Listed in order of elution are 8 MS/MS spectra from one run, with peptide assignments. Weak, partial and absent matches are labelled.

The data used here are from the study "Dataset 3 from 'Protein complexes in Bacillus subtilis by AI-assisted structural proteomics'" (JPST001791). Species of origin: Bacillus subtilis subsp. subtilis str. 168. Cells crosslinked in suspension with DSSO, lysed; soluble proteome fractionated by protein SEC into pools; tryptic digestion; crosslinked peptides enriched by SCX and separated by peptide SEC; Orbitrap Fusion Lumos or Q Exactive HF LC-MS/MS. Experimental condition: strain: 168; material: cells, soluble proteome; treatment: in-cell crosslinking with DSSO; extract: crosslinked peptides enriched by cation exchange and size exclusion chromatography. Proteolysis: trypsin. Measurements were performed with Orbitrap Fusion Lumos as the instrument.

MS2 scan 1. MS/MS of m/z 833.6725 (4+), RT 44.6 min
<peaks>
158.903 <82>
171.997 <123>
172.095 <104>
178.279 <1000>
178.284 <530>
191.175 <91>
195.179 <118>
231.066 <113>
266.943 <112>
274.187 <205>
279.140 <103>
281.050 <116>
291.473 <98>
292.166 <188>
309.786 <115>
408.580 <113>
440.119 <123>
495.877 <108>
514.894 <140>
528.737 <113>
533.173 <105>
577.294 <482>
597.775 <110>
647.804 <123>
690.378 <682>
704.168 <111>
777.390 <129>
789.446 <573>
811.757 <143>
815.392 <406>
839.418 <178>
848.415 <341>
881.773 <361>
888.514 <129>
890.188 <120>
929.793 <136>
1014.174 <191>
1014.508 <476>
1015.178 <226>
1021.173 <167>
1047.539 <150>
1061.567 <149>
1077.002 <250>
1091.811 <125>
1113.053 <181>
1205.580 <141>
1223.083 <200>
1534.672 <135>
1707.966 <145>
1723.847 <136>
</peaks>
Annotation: 274.187 [y2]; 292.166 [b2]; 577.294 [y5]; 690.378 [y6]; 789.446 [y7]; 815.392 [b23+++]; 848.415 [b24+++]; 888.514 [y8]; 1014.174 [y29+++]; 1014.508 [y29+++ isotope]; 1047.539 [y20++]
Match: YKPDYVINTGSAGGFHHTLNVGDVVISTDVR (toss-up)

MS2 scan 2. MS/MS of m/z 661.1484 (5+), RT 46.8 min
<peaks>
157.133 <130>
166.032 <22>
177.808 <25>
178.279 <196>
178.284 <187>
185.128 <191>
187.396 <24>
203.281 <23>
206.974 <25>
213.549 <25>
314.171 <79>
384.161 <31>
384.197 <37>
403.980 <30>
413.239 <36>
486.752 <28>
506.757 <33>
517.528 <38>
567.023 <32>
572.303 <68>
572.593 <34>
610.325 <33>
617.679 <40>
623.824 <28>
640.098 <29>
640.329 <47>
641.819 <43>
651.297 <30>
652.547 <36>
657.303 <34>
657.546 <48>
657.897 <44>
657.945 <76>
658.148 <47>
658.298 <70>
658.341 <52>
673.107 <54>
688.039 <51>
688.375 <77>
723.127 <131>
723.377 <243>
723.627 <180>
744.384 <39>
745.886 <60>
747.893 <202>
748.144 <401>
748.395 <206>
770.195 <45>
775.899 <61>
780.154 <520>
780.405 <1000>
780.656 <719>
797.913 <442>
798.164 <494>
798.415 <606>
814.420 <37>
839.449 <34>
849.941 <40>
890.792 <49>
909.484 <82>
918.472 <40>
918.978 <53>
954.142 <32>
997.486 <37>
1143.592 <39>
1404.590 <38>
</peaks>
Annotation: 157.133 [a2]; 185.128 [b2]; 314.171 [b3]; 413.239 [b4]; 506.757 [b9++]; 572.303 [y10++]; 657.546 [precursor-H2O^5]; 688.039 [y18+++]; 688.375 [y18+++ isotope]; 745.886 [y13++]; 798.415 [b21+++]; 814.420 [y14++]; 849.941 [y15++]; 909.484 [y8]; 918.472 [y16++]; 918.978 [y16++ isotope]; 1143.592 [y10]
Match: IAEVAERENLDIIHAHYALPHAVC[+71.0371]AYLAK (very likely)

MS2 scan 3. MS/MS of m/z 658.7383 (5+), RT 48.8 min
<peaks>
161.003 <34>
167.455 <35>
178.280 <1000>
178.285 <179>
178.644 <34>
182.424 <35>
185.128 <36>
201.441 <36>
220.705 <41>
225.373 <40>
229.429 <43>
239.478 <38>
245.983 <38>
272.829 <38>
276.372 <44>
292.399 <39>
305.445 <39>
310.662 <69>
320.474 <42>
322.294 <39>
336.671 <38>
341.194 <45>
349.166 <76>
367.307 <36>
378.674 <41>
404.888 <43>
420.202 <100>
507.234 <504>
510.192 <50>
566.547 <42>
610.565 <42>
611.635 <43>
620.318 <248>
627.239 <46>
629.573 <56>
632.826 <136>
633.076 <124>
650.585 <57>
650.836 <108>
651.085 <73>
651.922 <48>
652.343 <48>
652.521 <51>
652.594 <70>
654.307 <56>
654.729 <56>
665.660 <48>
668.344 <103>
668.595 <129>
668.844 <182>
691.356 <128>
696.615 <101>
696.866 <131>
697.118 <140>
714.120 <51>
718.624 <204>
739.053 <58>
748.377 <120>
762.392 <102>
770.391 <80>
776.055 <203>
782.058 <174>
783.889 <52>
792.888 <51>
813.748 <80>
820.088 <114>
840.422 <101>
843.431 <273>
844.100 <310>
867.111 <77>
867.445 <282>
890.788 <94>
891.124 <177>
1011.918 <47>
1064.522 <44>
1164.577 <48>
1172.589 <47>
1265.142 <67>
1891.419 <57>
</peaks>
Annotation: 310.662 [y5++]; 349.166 [y2]; 420.202 [y3]; 507.234 [y4]; 620.318 [y5]; 652.343 [b11-NH3++]; 691.356 [y6]; 748.377 [b20+++]; 762.392 [y7]; 782.058 [b21+++]; 843.431 [b23+++]; 867.111 [b24+++]; 890.788 [b25+++]; 891.124 [b25+++ isotope]; 1172.589 [b21++]
Match: LKEELNIPVM[+15.9949]HDDQHGTAVVTLAAAISAC[+71.0371]R (very likely)

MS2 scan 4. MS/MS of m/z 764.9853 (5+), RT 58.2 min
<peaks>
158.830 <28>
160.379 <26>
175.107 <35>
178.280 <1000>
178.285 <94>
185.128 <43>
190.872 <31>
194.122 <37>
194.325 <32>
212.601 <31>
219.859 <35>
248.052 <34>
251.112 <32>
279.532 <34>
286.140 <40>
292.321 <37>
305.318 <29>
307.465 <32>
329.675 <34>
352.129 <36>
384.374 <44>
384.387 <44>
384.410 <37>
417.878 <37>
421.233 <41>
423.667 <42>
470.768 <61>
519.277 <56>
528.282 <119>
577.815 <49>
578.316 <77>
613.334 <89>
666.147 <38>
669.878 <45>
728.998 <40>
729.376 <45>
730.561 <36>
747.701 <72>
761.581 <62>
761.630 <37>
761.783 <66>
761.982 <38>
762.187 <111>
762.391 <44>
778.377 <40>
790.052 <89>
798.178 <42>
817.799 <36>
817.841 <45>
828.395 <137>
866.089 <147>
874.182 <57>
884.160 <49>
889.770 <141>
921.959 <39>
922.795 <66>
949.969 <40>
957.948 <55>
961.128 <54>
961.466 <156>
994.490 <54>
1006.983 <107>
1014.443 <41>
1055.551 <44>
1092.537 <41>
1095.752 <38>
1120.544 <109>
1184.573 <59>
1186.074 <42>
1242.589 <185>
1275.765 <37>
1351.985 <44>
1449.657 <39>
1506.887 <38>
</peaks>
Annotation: 286.140 [internal-DVA]; 421.233 [b8++]; 470.768 [b9++]; 519.277 [b10-H2O++]; 528.282 [b10++]; 577.815 [b11++]; 613.334 [b12++]; 669.878 [b13++]; 761.581 [precursor-NH3^5]; 761.783 [precursor-NH3^5 isotope]; 761.982 [precursor-NH3^5 2nd isotope]; 762.187 [precursor-NH3^5 3rd isotope]; 790.052 [y21+++]; 828.395 [y22+++]; 866.089 [y23+++]; 889.770 [y24+++]; 922.795 [y25+++]; 961.128 [y26+++]; 961.466 [y26+++ isotope]; 1006.983 [y17++]; 1055.551 [b10]; 1120.544 [y20++]; 1184.573 [y21++]
Match: QMKPGSVIVDVAIDQGGIVETVDHITTHDQPTYEK (very likely)
Calculated mass: 3819.8989 Da; Bond coverage: 9 of 34

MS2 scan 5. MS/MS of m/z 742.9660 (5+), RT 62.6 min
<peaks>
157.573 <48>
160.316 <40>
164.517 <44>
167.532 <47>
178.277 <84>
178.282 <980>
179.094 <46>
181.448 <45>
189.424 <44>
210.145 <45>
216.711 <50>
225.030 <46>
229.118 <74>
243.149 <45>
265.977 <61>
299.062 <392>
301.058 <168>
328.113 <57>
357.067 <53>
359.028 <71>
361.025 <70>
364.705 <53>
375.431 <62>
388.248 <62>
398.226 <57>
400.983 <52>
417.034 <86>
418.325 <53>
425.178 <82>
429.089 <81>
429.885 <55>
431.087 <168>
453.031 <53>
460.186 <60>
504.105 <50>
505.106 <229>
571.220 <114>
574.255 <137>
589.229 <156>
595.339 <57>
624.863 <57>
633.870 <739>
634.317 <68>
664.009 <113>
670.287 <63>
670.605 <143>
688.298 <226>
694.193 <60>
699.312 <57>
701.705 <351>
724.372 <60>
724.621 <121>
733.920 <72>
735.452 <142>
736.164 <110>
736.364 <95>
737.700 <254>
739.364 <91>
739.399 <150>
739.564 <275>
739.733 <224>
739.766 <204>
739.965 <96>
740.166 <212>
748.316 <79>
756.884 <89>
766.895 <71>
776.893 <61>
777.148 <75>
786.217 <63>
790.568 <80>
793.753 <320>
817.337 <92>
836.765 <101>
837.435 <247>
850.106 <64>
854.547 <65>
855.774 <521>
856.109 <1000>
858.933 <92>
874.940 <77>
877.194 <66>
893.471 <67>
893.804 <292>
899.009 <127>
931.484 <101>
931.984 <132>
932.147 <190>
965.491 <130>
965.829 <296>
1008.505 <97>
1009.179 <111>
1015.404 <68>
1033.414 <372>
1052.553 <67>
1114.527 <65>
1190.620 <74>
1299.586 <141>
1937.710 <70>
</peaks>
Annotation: 460.186 [internal-GC[+71.0371]EV]; 571.220 [b5-H2O]; 589.229 [b5]; 624.863 [y12-H2O++]; 633.870 [y12++]; 664.009 [y18+++]; 670.287 [b6-H2O]; 688.298 [b6]; 701.705 [y19+++]; 735.452 [y7]; 739.364 [precursor-H2O^5]; 739.399 [y20+++]; 739.564 [precursor-NH3^5]; 739.733 [y20+++ isotope]; 739.766 [precursor-NH3^5 isotope]; 739.965 [precursor-NH3^5 2nd isotope]; 740.166 [precursor-NH3^5 3rd isotope]; 793.753 [y21+++]; 817.337 [b7]; 836.765 [y22+++]; 855.774 [y23+++]; 856.109 [y23+++ isotope]; 874.940 [y16++]; 893.471 [y24+++]; 931.484 [y17++]; 931.984 [y17++ isotope]; 965.491 [y26+++]; 965.829 [y26+++ isotope]; 1008.505 [y27+++]; 1015.404 [b9-H2O]; 1033.414 [b9]
Match: EGC[+71.0371]EVVETDLGEYILQIDDHDPPSHIVAPALHK (very likely)

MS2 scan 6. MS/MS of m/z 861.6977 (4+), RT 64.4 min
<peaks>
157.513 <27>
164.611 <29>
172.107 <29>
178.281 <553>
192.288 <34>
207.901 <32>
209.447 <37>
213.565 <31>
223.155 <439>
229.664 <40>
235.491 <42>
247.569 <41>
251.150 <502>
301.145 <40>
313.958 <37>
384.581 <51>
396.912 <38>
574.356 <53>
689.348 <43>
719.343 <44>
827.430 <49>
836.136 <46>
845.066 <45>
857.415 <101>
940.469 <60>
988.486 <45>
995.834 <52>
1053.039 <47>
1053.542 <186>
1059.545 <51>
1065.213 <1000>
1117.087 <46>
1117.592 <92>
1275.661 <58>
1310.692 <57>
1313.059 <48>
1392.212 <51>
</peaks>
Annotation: 223.155 [a2]; 251.150 [b2]; 574.356 [y6]; 827.430 [y30++++]; 1053.039 [y19++]; 1065.213 [y29+++]; 1117.087 [y20++]; 1117.592 [y20++ isotope]
Match: HIPLNSYASLDKPIFDEESDRTLLDVISGAK (toss-up)

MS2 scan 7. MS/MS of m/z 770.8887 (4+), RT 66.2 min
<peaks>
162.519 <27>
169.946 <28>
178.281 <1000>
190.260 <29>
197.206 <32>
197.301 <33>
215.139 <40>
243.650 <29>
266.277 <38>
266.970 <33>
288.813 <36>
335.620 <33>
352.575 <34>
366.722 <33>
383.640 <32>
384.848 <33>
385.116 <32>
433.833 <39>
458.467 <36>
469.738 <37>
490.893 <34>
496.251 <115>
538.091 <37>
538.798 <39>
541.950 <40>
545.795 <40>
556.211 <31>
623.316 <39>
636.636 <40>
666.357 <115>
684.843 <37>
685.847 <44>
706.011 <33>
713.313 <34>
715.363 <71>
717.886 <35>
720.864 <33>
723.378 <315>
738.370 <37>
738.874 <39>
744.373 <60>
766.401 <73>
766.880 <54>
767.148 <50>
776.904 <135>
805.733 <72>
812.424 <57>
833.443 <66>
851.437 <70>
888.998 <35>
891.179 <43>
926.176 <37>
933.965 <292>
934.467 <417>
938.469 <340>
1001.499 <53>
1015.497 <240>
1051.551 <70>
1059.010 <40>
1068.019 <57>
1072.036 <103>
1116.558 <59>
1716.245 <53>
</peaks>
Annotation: 469.738 [y9++]; 496.251 [y4]; 541.950 [b14+++]; 666.357 [y6]; 684.843 [b11++]; 723.378 [y7]; 776.904 [b13++]; 805.733 [b21+++]; 812.424 [b14++]; 851.437 [y8]; 933.965 [b16++]; 934.467 [b16++ isotope]; 938.469 [y9]; 1015.497 [b17++]; 1051.551 [y10]; 1072.036 [b18++]
Match: KDEIIEEFHNIAIAQDYISQGGLSYAR (very likely)
Calculated mass: 3079.5251 Da; Bond coverage: 10 of 26

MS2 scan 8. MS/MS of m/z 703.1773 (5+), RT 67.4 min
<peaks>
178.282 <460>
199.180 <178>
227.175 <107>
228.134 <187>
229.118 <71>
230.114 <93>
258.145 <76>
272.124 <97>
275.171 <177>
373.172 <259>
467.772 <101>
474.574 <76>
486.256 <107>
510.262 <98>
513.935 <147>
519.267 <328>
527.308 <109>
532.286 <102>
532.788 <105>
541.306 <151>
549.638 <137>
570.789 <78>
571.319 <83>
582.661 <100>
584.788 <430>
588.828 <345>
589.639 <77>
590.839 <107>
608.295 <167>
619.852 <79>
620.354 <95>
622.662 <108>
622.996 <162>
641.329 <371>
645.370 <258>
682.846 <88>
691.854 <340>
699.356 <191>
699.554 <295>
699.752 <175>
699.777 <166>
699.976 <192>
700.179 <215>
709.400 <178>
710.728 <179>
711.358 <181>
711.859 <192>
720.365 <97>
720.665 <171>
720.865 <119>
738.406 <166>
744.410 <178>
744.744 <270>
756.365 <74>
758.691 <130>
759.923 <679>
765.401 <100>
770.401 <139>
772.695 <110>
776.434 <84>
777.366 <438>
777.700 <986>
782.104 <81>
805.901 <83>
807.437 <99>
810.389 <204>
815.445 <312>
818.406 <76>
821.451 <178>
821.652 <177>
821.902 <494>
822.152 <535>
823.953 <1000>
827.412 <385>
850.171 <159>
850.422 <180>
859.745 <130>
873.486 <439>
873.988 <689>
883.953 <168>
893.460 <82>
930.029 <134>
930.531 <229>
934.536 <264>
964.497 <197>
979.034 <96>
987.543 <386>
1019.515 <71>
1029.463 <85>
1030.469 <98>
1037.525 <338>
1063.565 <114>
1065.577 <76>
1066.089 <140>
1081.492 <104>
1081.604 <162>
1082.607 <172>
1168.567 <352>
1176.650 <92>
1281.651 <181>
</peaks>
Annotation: 199.180 [internal-IL-CO]; 227.175 [internal-IL]; 228.134 [b2]; 229.118 [internal-VE]; 230.114 [internal-QT]; 258.145 [internal-TGV]; 272.124 [internal-GVD]; 373.172 [internal-TGVD]; 510.262 [b9-H2O++]; 519.267 [b9++]; 532.286 [y10++]; 532.788 [y10++ isotope]; 549.638 [y15+++]; 571.319 [y5]; 582.661 [y16+++]; 584.788 [b10++]; 588.828 [y11++]; 620.354 [y17+++]; 641.329 [b11++]; 645.370 [y12++]; 682.846 [b12-H2O++]; 691.854 [b12++]; 699.777 [precursor-NH3^5]; 699.976 [precursor-NH3^5 isotope]; 700.179 [precursor-NH3^5 2nd isotope]; 709.400 [y13++]; 710.728 [y20+++]; 711.358 [b13-H2O++]; 711.859 [b13-H2O++ isotope]; 720.365 [b13++]; 720.865 [b13++ isotope]; 744.410 [y21+++]; 744.744 [y21+++ isotope]; 759.923 [y14++]; 765.401 [y7]; 782.104 [y22+++]; 807.437 [b7]; 815.445 [y15-NH3++]; 818.406 [b15-H2O++]; 823.953 [y15++]; 827.412 [b15++]; 873.486 [y16++]; 873.988 [y16++ isotope]; 883.953 [b16++]; 893.460 [y8]; 930.029 [y17++]; 930.531 [y17++ isotope]; 964.497 [y9]; 979.034 [y18-NH3++]; 987.543 [y18++]; 1019.515 [b9-H2O]; 1037.525 [b9]; 1063.565 [y10]; 1168.567 [b10]; 1176.650 [y11]; 1281.651 [b11]
Match: VQVEHTITEMITGVDIVQTQILVAQGHSLHSK (near certain)
Calculated mass: 3510.8505 Da; Bond coverage: 20 of 31